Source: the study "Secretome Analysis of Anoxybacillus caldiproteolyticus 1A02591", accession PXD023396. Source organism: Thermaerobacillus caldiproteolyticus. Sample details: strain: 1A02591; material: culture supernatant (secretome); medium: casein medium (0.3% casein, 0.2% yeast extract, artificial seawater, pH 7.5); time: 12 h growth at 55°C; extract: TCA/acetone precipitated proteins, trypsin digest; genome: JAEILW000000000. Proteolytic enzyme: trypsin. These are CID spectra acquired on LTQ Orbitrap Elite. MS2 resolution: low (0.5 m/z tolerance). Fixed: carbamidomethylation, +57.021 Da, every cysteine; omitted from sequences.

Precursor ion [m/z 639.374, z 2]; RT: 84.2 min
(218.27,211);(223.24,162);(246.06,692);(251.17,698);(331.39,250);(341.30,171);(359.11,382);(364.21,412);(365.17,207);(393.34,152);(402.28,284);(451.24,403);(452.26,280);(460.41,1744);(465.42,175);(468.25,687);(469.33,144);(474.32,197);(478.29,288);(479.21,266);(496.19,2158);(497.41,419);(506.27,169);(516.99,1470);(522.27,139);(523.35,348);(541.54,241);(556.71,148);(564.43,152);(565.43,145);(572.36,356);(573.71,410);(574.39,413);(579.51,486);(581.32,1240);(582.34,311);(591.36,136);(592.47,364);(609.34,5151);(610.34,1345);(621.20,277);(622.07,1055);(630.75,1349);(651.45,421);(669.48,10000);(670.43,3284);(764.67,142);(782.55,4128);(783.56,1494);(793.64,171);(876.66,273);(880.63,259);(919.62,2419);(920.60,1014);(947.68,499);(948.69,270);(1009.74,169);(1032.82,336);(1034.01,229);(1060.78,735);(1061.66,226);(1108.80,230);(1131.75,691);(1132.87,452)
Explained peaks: 669.48 -> y7; 609.34 -> b5; 782.55 -> y8; 670.43 -> y7 M+1; 919.62 -> y9; 496.19 -> b4; 460.41 -> y9²⁺; 783.56 -> y8 M+1; 516.99 -> y10²⁺; 630.75 -> p-H2O²⁺; 610.34 -> b5 M+1; 581.32 -> a5; 920.60 -> y9 M+1; 1060.78 -> b10; 246.06 -> b2; 1131.75 -> b11; 468.25 -> a4; 947.68 -> b9; 1132.87 -> b11 M+1; 651.45 -> y7-H2O; 359.11 -> b3; 592.47 -> b5-NH3; 572.36 -> y6; 478.29 -> b4-H2O; 402.28 -> y4; 876.66 -> b8; 948.69 -> b9 M+1; 1061.66 -> b10 M+1
Assignment: MNLHLPGLALAK
ID confidence: 0.99
Theoretical neutral mass: 1276.7326 Da | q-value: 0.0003 | Precursor neutral mass: 1276.733 Da